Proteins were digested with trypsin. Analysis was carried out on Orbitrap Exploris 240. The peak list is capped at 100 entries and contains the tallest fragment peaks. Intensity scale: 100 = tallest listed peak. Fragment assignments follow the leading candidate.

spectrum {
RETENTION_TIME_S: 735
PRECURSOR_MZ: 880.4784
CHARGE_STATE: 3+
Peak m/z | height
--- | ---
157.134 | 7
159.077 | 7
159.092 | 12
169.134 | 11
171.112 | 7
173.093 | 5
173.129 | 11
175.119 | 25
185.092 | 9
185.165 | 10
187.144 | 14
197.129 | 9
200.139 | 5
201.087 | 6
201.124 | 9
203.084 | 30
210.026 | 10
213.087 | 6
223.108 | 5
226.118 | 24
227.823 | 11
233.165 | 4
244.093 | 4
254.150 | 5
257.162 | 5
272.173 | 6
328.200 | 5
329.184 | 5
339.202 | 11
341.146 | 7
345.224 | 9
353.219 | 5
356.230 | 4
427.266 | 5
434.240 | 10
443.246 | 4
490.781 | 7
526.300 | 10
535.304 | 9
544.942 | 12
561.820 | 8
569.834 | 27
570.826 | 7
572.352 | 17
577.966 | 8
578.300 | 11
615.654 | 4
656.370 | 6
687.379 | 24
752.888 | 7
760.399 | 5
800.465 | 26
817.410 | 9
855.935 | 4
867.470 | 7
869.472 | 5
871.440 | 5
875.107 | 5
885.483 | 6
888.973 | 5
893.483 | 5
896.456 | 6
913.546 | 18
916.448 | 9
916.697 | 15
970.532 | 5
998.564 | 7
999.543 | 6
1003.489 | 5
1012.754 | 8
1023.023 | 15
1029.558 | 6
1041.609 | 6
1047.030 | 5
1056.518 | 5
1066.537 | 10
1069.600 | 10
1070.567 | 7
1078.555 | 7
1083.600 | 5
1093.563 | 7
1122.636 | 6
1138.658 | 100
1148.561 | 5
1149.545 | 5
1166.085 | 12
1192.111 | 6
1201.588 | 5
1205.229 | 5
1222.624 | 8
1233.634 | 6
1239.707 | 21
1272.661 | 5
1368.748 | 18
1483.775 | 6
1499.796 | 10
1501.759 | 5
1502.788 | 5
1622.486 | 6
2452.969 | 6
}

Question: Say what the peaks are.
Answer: {"175.119": "y1", "345.224": "y3", "572.352": "y5", "687.379": "y6", "800.465": "y7", "913.546": "y8", "1041.609": "y9", "1138.658": "y10", "569.834": "y10^2", "1239.707": "y11", "1368.748": "y12", "1499.796": "y13", "257.162": "b3", "356.230": "b4", "427.266": "b5", "656.370": "b8", "885.483": "b11", "443.246": "b11^2", "998.564": "b12", "1069.600": "b13", "535.304": "b13^2", "570.826": "b14^2", "1501.759": "b17", "328.200": "y3-17", "869.472": "y16-17^2", "339.202": "b4-17", "867.470": "b11-18", "434.240": "b11-18^2", "490.781": "b12-18^2", "526.300": "b13-18^2", "1122.636": "b14-18", "561.820": "b14-18^2", "1483.775": "b17-18", "159.077": "internal-GT", "171.112": "internal-VA", "173.093": "internal-TA", "173.129": "internal-SL-28", "201.124": "internal-SL", "203.084": "internal-AM", "226.118": "internal-PQ", "329.184": "internal-VAGT"}

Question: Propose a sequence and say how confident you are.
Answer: AGKVAGTAAASLAAMETPQLIDNLAVR
Conf.: very high

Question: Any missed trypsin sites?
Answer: It contains 1, located after K3.

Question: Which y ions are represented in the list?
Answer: y1, y3, y5, y6, y7, y8, y9, y10, y11, y12 and y13.

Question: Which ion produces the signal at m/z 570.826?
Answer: Identity of m/z 570.826: b14^2 - the first 14 residues (AGKVAGTAAASLAA), charge 2+.

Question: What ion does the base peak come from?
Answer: m/z 1138.658 is y10: the last 10 residues (PQLIDNLAVR), charge 1+.